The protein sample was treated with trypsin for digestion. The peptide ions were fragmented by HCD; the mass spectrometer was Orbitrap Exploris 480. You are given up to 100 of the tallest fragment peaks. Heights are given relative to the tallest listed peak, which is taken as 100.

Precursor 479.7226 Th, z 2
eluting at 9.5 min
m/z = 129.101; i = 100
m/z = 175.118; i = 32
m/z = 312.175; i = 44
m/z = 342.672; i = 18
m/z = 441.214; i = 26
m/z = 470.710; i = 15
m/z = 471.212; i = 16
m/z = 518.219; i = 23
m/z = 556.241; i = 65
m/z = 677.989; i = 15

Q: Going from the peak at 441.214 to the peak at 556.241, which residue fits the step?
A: A difference of 115.027 is observed; it matches aspartate (D), residue mass 115.027.

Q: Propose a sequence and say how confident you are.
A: [Gln->pyro-Glu]-QYKDEHR
P(correct): 0.99

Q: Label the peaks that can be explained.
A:
175.118	y1
312.175	y2
441.214	y3
556.241	y4
342.672	y5(2+)
518.219	b4
470.710	parent-18(2+)
471.212	parent-18(2+) iso1